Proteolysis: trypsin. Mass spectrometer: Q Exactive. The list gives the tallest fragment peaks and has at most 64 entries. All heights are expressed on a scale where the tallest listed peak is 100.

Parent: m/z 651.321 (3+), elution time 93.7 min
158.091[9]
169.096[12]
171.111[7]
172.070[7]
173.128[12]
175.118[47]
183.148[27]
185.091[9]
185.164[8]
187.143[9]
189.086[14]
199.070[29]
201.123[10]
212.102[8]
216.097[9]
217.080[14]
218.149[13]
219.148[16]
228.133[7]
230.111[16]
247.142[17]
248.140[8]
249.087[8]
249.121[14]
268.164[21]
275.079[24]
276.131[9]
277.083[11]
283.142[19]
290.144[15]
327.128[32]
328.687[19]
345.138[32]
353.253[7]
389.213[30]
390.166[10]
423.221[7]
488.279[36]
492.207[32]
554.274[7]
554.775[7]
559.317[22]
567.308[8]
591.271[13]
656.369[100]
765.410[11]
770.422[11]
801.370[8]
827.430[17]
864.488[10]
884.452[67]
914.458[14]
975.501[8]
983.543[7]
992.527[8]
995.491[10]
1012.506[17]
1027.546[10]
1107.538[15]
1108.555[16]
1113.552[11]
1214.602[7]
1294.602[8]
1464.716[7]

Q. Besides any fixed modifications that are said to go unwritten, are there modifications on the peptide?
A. No.

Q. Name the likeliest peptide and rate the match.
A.
#1 DTQFVFTTQGGNPAVVDR, probability 99%

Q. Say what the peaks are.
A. 158.091 y1-NH3, 169.096 int PA, 171.111 int AV, 172.070 int GN, 175.118 y1, 189.086 a2, 199.070 b2-H2O, 212.102 int NP, 217.080 b2, 219.148 int FV-CO, 230.111 int TQ, 247.142 int FV, 248.140 int QF-CO, 249.121 int FT, 268.164 int PAV, 276.131 int QF, 290.144 y2, 327.128 b3-H2O, 328.687 y6²⁺, 345.138 b3, 389.213 y3, 488.279 y4, 492.207 b4, 559.317 y5, 591.271 b5, 656.369 y6, 827.430 y8, 884.452 y9, 995.491 y10-NH3, 1012.506 y10, 1113.552 y11, 1214.602 y12

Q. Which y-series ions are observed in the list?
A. y1, y2, y3, y4, y5, y6, y8, y9, y10, y11 and y12.

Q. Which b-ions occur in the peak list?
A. b2, b3, b4 and b5.

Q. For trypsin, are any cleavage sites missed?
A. The peptide contains none.